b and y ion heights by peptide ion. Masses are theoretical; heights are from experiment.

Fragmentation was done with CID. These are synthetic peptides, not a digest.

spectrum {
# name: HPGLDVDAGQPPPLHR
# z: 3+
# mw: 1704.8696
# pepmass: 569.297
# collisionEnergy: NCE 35
| Ion m/z | Height | Annotation |
| ----- | ----- | ----- |
| 175.1190 | 1 | y1 |
| 235.1190 | 11 | b2 |
| 261.6610 | 3 | y4++ |
| 310.1874 | 12 | y5++ |
| 312.1779 | 1 | y2 |
| 358.7137 | 100 | y6++ |
| 367.6770 | 2 | b7++ |
| 403.1956 | 7 | b8++ |
| 405.2245 | 1 | b4 |
| 422.7430 | 7 | y7++ |
| 425.2619 | 1 | y3 |
| 431.7063 | 18 | b9++ |
| 451.2538 | 10 | y8++ |
| 486.7723 | 26 | y9++ |
| 495.7356 | 11 | b10++ |
| 520.2514 | 4 | b5 |
| 522.3147 | 12 | y4 |
| 544.2858 | 5 | y10++ |
| 593.8200 | 3 | y11++ |
| 619.3674 | 23 | y5 |
| 651.3335 | 1 | y12++ |
| 707.8755 | 1 | y13++ |
| 716.4202 | 96 | y6 |
| 734.3468 | 19 | b7 |
| 736.3862 | 30 | y14++ |
| 766.3862 | 3 | b15++ |
| 784.9126 | 20 | y15++ |
| 805.3839 | 21 | b8 |
| 844.4788 | 3 | y7 |
| 862.4053 | 8 | b9 |
| 901.5002 | 7 | y8 |
| 972.5374 | 12 | y9 |
| 990.4639 | 32 | b10 |
}

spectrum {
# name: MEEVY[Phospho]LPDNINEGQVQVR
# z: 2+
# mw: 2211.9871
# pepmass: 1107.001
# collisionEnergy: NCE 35
| Ion m/z | Height | Annotation |
| ----- | ----- | ----- |
| 390.1329 | 2 | b3 |
| 402.2459 | 5 | y3 |
| 489.2014 | 3 | b4 |
| 501.3144 | 5 | y4 |
| 629.3729 | 2 | y5 |
| 684.8469 | 3 | y12++ |
| 686.3944 | 13 | y6 |
| 732.2310 | 17 | b5 |
| 741.3890 | 1 | y13++ |
| 815.4370 | 6 | y7 |
| 845.3151 | 37 | b6 |
| 862.9038 | 3 | y14++ |
| 912.4380 | 4 | y15++ |
| 929.4799 | 23 | y8 |
| 942.3679 | 2 | b7 |
| 976.9593 | 3 | y16++ |
| 1041.4806 | 2 | y17++ |
| 1042.5640 | 7 | y9 |
| 1057.3948 | 9 | b8 |
| 1156.6069 | 8 | y10 |
| 1171.4377 | 3 | b9 |
| 1271.6339 | 3 | y11 |
| 1284.5217 | 14 | b10 |
| 1368.6866 | 100 | y12 |
| 1398.5647 | 4 | b11 |
| 1481.7706 | 24 | y13 |
| 1527.6073 | 5 | b12 |
| 1712.6874 | 3 | b14 |
| 1724.8003 | 6 | y14 |
| 1811.7557 | 4 | b15 |
| 1939.8143 | 1 | b16 |
}

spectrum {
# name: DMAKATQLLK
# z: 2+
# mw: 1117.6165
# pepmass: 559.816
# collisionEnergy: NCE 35
| Ion m/z | Height | Annotation |
| ----- | ----- | ----- |
| 247.0747 | 20 | b2 |
| 260.1969 | 9 | y2 |
| 301.6972 | 2 | y5++ |
| 318.1118 | 9 | b3 |
| 373.2809 | 8 | y3 |
| 373.6787 | 2 | b7++ |
| 401.2633 | 19 | y7++ |
| 430.2207 | 3 | b8++ |
| 436.7818 | 48 | y8++ |
| 446.2068 | 7 | b4 |
| 486.7628 | 2 | b9++ |
| 501.3395 | 6 | y4 |
| 502.3021 | 96 | y9++ |
| 517.2439 | 11 | b5 |
| 602.3872 | 30 | y5 |
| 618.2916 | 4 | b6 |
| 673.4243 | 100 | y6 |
| 746.3502 | 11 | b7 |
| 801.5193 | 42 | y7 |
| 859.4342 | 23 | b8 |
| 872.5564 | 32 | y8 |
| 972.5182 | 25 | b9 |
}

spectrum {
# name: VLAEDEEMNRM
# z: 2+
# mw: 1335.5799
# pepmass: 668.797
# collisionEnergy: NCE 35
| Ion m/z | Height | Annotation |
| ----- | ----- | ----- |
| 213.1598 | 14 | b2 |
| 284.1969 | 8 | b3 |
| 306.1594 | 8 | y2 |
| 405.1677 | 15 | y6++ |
| 413.2395 | 7 | b4 |
| 420.2024 | 22 | y3 |
| 528.2664 | 12 | b5 |
| 551.2429 | 24 | y4 |
| 562.7210 | 25 | y9++ |
| 594.2717 | 100 | b10++ |
| 619.2630 | 14 | y10++ |
| 657.3090 | 7 | b6 |
| 680.2855 | 14 | y5 |
| 786.3516 | 9 | b7 |
| 809.3281 | 17 | y6 |
| 917.3921 | 9 | b8 |
| 924.3550 | 24 | y7 |
| 1031.4351 | 4 | b9 |
| 1053.3976 | 19 | y8 |
| 1124.4347 | 47 | y9 |
| 1187.5361 | 1 | b10 |
}

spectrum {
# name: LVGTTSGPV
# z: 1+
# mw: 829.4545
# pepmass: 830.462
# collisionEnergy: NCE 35
| Ion m/z | Height | Annotation |
| ----- | ----- | ----- |
| 272.1605 | 15 | y3 |
| 359.1925 | 17 | y4 |
| 371.2289 | 3 | b4 |
| 460.2402 | 52 | y5 |
| 472.2766 | 18 | b5 |
| 559.3086 | 20 | b6 |
| 561.2878 | 18 | y6 |
| 616.3301 | 48 | b7 |
| 618.3093 | 100 | y7 |
| 713.3828 | 12 | b8 |
| 717.3777 | 10 | y8 |
}

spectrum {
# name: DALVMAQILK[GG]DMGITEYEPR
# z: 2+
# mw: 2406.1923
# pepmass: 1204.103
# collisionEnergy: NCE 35
| Ion m/z | Height | Annotation |
| ----- | ----- | ----- |
| 399.2238 | 3 | b4 |
| 401.2143 | 6 | y3 |
| 530.2643 | 4 | b5 |
| 564.2776 | 15 | y4 |
| 599.3367 | 1 | b10++ |
| 601.3014 | 10 | b6 |
| 656.8501 | 5 | b11++ |
| 693.3203 | 30 | y5 |
| 726.8430 | 2 | y11++ |
| 729.3600 | 13 | b7 |
| 794.3679 | 100 | y6 |
| 807.4231 | 3 | b14++ |
| 842.4440 | 43 | b8 |
| 903.9564 | 2 | y14++ |
| 907.4520 | 33 | y7 |
| 939.4749 | 4 | y15++ |
| 955.5281 | 24 | b9 |
| 964.4734 | 84 | y8 |
| 1003.9999 | 7 | b17++ |
| 1004.9952 | 4 | y16++ |
| 1054.5294 | 15 | y17++ |
| 1068.5212 | 15 | b18++ |
| 1095.5139 | 75 | y9 |
| 1111.0714 | 7 | y18++ |
| 1146.5900 | 61 | y19++ |
| 1210.5409 | 41 | y10 |
| 1312.6930 | 13 | b11 |
| 1443.7334 | 12 | b12 |
| 1452.6787 | 59 | y11 |
| 1500.7549 | 6 | b13 |
| 1565.7628 | 63 | y12 |
| 1613.8390 | 36 | b14 |
| 1678.8469 | 34 | y13 |
| 1714.8866 | 5 | b15 |
| 1806.9055 | 17 | y14 |
| 1843.9292 | 9 | b16 |
| 1877.9426 | 4 | y15 |
}

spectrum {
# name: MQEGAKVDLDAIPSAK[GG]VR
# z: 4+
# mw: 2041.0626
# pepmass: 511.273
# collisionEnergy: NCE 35
| Ion m/z | Height | Annotation |
| ----- | ----- | ----- |
| 260.1064 | 4 | b2 |
| 274.1874 | 2 | y2 |
| 386.2272 | 100 | y6++ |
| 389.1489 | 2 | b3 |
| 430.2025 | 1 | b8++ |
| 442.7693 | 1 | y7++ |
| 478.2878 | 2 | y8++ |
| 516.3253 | 3 | y3 |
| 517.2075 | 3 | b5 |
| 535.8013 | 3 | y9++ |
| 544.2581 | 7 | b10++ |
| 551.9810 | 1 | y15+++ |
| 579.7766 | 47 | b11++ |
| 587.3624 | 5 | y4 |
| 594.9951 | 9 | y16+++ |
| 636.3187 | 17 | b12++ |
| 637.6813 | 4 | y17+++ |
| 645.3025 | 3 | b6 |
| 674.3944 | 5 | y5 |
| 684.8450 | 4 | b13++ |
| 771.4471 | 21 | y6 |
| 1158.5459 | 4 | b11 |
}

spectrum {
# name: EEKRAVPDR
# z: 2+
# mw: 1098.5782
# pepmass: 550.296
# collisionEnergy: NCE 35
| Ion m/z | Height | Annotation |
| ----- | ----- | ----- |
| 175.1190 | 28 | y1 |
| 357.2007 | 4 | b6++ |
| 387.1874 | 7 | b3 |
| 421.2538 | 100 | y7++ |
| 486.2671 | 37 | y4 |
| 543.2885 | 6 | b4 |
| 557.3042 | 4 | y5 |
| 713.4053 | 7 | y6 |
| 925.4738 | 51 | b8 |
}

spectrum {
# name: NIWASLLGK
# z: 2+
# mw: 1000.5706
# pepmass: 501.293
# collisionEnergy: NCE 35
| Ion m/z | Height | Annotation |
| ----- | ----- | ----- |
| 204.1343 | 2 | y2 |
| 228.1343 | 20 | b2 |
| 317.2183 | 1 | y3 |
| 387.7291 | 1 | y7++ |
| 414.2136 | 8 | b3 |
| 444.2711 | 2 | y8++ |
| 485.2507 | 4 | b4 |
| 517.3344 | 4 | y5 |
| 588.3715 | 15 | y6 |
| 774.4509 | 100 | y7 |
| 798.4509 | 3 | b7 |
}

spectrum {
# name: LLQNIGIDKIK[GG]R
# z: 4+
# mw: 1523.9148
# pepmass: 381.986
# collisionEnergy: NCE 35
| Ion m/z | Height | Annotation |
| ----- | ----- | ----- |
| 227.1754 | 2 | b2 |
| 296.1871 | 2 | y6+++ |
| 315.1943 | 6 | y7+++ |
| 329.7216 | 1 | y4++ |
| 352.8890 | 4 | y8+++ |
| 355.2340 | 1 | b3 |
| 387.2350 | 9 | y5++ |
| 443.7771 | 20 | y6++ |
| 469.2769 | 14 | b4 |
| 472.2878 | 100 | y7++ |
| 582.3610 | 1 | b5 |
| 639.3824 | 1 | b6 |
}

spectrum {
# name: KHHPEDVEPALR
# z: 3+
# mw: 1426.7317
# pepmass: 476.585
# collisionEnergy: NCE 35
| Ion m/z | Height | Annotation |
| ----- | ----- | ----- |
| 175.1190 | 10 | y1 |
| 228.6501 | 19 | y4++ |
| 250.6400 | 2 | b4++ |
| 266.1612 | 7 | b2 |
| 288.2030 | 7 | y2 |
| 293.1714 | 1 | y5++ |
| 315.1613 | 9 | b5++ |
| 342.7056 | 3 | y6++ |
| 359.2401 | 8 | y3 |
| 372.6748 | 22 | b6++ |
| 400.2191 | 5 | y7++ |
| 403.2201 | 26 | b3 |
| 422.2090 | 18 | b7++ |
| 456.2929 | 100 | y4 |
| 464.7404 | 54 | y8++ |
| 486.7303 | 28 | b8++ |
| 500.2728 | 2 | b4 |
| 513.2667 | 48 | y9++ |
| 535.2567 | 3 | b9++ |
| 570.7753 | 8 | b10++ |
| 581.7962 | 27 | y10++ |
| 585.3355 | 24 | y5 |
| 627.3173 | 6 | b11++ |
| 629.3154 | 6 | b5 |
| 650.3256 | 69 | y11++ |
| 684.4039 | 10 | y6 |
| 744.3423 | 3 | b6 |
| 799.4308 | 11 | y7 |
| 843.4108 | 3 | b7 |
| 928.4734 | 2 | y8 |
| 972.4534 | 4 | b8 |
| 1025.5262 | 7 | y9 |
}